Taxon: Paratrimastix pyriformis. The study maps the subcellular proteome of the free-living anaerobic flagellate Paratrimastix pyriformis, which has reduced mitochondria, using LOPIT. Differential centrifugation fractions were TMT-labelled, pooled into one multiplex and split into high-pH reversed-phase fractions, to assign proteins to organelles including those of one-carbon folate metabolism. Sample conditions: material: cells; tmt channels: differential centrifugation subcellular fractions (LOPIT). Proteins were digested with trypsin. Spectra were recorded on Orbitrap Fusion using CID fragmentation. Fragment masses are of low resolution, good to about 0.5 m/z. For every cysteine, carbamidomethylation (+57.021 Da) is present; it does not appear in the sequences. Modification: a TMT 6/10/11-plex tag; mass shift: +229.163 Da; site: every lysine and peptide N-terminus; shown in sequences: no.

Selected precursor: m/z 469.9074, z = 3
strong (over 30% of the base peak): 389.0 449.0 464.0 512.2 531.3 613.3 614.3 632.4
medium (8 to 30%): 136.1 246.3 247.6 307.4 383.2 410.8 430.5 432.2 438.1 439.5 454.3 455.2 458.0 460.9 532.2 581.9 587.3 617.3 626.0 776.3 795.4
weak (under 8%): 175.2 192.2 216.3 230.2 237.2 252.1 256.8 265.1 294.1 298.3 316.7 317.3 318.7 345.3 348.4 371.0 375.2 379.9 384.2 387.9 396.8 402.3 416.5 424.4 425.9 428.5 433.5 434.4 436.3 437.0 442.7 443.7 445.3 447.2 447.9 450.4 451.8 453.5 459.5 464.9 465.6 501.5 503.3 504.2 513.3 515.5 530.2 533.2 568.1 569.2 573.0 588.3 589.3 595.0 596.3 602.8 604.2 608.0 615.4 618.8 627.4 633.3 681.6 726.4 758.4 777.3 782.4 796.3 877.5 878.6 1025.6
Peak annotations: 175.2 -> y1; 246.3 -> y2; 383.2 -> y3; 512.2 -> y4; 613.3 -> y5; 307.4 -> y5(2+); 776.3 -> y6; 389.0 -> y6(2+); 439.5 -> y7(2+); 345.3 -> b1; 432.2 -> b2; 531.3 -> b3; 632.4 -> b4; 795.4 -> b5; 449.0 -> b6(2+); 1025.6 -> b7; 581.9 -> b8(2+); 617.3 -> b9(2+); 503.3 -> a3; 464.0 -> precursor-H2O(3+); 136.1 -> immonium Y; 384.2 -> y3+i; 633.3 -> b4+i; 777.3 -> y6+i; 796.3 -> b5+i
Proposed peptide: DSVTYTEHAR - 0.99
Modified residues: only the fixed ones
Precursor mass error: +0.8 ppm
Cleavages seen: 9 of 9
Protein match: Histone H4 (PAPYR_1215, A0ABQ8UHJ3)
Organism: Paratrimastix pyriformis
Precursor neutral mass: 1406.700 Da
Residues the ladder does not order: none